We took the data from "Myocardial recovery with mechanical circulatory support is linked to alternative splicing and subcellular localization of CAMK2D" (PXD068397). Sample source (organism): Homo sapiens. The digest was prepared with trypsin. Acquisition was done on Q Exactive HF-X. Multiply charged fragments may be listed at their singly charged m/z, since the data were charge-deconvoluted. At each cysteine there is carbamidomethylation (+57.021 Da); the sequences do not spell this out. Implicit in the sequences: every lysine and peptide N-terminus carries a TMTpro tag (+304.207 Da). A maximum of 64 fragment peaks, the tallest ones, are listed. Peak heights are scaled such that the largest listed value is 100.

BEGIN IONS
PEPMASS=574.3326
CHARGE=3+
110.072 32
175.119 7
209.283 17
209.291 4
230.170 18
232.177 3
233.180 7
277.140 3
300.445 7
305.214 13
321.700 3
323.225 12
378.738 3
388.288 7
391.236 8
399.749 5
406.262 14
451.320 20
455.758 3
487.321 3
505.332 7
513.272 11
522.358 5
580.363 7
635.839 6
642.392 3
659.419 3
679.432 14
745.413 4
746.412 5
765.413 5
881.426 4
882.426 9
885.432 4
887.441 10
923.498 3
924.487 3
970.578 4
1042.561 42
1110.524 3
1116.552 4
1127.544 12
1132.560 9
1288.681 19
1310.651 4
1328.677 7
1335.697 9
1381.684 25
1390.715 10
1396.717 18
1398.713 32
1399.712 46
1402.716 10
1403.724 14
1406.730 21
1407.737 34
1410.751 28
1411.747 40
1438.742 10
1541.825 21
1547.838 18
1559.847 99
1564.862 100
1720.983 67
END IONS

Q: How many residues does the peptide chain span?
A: Residues: 9.

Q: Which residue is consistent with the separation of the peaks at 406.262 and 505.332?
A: The residue mass of valine (V) is 99.068, which matches the gap of 99.070.

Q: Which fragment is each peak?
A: 451.320 y1, 580.363 y2, 679.432 y3, 923.498 y5, 406.262 b1, 505.332 b2, 642.392 b3, 321.700 b3²⁺, 399.749 b4²⁺, 1042.561 b6, 635.839 b8²⁺, 487.321 b2-H2O, 391.236 b4-NH3²⁺, 455.758 b5-NH3²⁺, 513.272 b6-NH3²⁺, 1720.983 prec, 110.072 immonium H, 305.214 tag ion

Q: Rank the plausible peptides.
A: TVHREDVEK
Posterior probability: 99%

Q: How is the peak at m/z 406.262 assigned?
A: The ion observed at m/z 406.262 is b1. It represents the first residue (T), charge 1+.